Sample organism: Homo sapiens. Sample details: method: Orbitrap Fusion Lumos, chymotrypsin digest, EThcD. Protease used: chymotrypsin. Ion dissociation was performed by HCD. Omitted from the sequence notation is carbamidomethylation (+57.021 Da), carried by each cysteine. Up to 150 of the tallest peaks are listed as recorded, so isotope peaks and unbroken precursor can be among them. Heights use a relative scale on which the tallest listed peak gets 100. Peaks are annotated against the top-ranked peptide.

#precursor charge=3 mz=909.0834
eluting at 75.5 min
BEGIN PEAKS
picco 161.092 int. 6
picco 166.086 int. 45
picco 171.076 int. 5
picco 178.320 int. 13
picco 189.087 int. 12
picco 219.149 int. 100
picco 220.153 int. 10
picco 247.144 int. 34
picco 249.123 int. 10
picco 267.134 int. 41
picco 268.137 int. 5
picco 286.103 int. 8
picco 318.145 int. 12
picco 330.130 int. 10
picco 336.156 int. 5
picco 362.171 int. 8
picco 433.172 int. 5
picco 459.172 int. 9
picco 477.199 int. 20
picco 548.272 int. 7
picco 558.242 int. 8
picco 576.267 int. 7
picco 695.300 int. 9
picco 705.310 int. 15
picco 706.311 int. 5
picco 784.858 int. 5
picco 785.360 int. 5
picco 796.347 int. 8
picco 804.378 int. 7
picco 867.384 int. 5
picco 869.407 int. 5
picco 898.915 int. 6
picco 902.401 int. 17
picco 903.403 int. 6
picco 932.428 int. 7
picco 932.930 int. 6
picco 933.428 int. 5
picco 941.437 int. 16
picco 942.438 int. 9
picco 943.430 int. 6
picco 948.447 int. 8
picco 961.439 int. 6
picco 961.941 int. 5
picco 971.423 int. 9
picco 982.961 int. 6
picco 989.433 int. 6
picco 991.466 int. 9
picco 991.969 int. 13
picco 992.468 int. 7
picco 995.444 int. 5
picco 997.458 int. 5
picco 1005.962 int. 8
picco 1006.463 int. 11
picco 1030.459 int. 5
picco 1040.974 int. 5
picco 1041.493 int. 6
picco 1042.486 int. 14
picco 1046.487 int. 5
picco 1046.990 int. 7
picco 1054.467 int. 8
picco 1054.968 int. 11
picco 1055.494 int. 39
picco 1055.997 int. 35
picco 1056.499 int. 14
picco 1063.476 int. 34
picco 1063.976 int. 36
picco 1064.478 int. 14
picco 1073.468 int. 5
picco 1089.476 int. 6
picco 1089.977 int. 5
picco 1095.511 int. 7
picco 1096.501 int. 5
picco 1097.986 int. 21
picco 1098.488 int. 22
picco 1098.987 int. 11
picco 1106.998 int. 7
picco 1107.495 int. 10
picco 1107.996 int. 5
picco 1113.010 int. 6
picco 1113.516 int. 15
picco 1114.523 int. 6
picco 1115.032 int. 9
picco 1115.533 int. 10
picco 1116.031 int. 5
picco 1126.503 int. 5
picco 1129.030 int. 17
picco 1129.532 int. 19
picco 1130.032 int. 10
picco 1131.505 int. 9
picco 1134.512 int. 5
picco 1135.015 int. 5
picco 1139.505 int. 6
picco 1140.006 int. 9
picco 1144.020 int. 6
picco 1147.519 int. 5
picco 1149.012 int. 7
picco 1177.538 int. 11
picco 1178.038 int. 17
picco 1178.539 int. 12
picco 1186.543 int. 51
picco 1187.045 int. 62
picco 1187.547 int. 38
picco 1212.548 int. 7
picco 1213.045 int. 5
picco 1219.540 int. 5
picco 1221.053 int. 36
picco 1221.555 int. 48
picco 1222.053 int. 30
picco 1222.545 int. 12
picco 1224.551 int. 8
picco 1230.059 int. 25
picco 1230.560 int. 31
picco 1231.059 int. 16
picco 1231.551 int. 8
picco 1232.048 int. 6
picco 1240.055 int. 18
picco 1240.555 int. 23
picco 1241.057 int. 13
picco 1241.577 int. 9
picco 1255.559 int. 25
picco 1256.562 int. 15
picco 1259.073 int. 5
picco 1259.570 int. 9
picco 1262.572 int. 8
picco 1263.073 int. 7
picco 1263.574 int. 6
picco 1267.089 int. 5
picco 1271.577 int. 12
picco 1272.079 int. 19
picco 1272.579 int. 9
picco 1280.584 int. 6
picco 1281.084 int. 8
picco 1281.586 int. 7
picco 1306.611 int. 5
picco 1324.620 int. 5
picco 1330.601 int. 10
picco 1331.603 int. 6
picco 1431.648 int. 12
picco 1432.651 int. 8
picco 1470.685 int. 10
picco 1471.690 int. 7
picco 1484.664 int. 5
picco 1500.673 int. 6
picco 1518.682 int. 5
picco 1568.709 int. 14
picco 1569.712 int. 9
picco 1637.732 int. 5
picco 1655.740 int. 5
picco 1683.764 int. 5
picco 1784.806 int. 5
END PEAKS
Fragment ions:
y(1) 166.086
y(2) 267.134
y(10) 1255.559
y(12) 1484.664
y(14) 1683.764
y(15) 1784.806
y(16)²⁺ 961.439
y(21)²⁺ 1240.055
b(2) 247.144
b(3) 362.171
b(4) 477.199
b(5) 576.267
b(6) 705.310
b(7) 804.378
b(8) 941.437
b(9) 1042.486
b(10) 1113.516
b(11) 1241.577
b(13) 1470.685
b(17)²⁺ 991.466
b(18)²⁺ 1055.494
b(19)²⁺ 1129.030
b(20)²⁺ 1186.543
b(21)²⁺ 1230.059
b(22)²⁺ 1280.584
y(2)-H2O 249.123
y(3)-H2O 336.156
b(10)-H2O 1095.511
b(11)-NH3 1224.551
b(12)-H2O 1324.620
b(17)-NH3²⁺ 982.961
b(18)-H2O²⁺ 1046.487
b(18)-NH3²⁺ 1046.990
b(20)-H2O²⁺ 1177.538
b(21)-H2O²⁺ 1221.053
b(22)-H2O²⁺ 1271.577
a(2) 219.149
a(5) 548.272
internal ST-CO 161.092
internal ST-H2O 171.076
internal ST 189.087
internal VDD 330.130
internal DDVE 459.172
a(2) iso1 220.153
y(2) iso1 268.137
b(6) iso1 706.311
b(8) iso1 942.438
y(16)²⁺ iso1 961.941
b(17)²⁺ iso1 991.969
b(17)²⁺ iso2 992.468
b(18)²⁺ iso1 1055.997
b(18)²⁺ iso2 1056.499
b(10) iso1 1114.523
b(19)²⁺ iso1 1129.532
b(19)²⁺ iso2 1130.032
b(20)-H2O²⁺ iso1 1178.038
b(20)-H2O²⁺ iso2 1178.539
b(20)²⁺ iso1 1187.045
b(20)²⁺ iso2 1187.547
b(21)-H2O²⁺ iso1 1221.555
b(21)-H2O²⁺ iso2 1222.053
b(21)-H2O²⁺ iso3 1222.545
b(21)²⁺ iso1 1230.560
b(21)²⁺ iso2 1231.059
b(21)²⁺ iso3 1231.551
y(21)²⁺ iso1 1240.555
y(21)²⁺ iso2 1241.057
y(10) iso1 1256.562
b(22)-H2O²⁺ iso1 1272.079
b(22)-H2O²⁺ iso2 1272.579
b(22)²⁺ iso1 1281.084
b(22)²⁺ iso2 1281.586
b(13) iso1 1471.690
Possible peptides: {"FVDDVEVHTAQTQPREEQFN(deam)STF": "very strong, 99%"}
Modified residues: deamidation on N20
Theoretical neutral mass: 2724.2304 Da
Precursor error: -0.7 ppm
Bonds covered: 17 of 22
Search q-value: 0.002
Order taken from the database: F1-V2, T12-Q13, P14-E17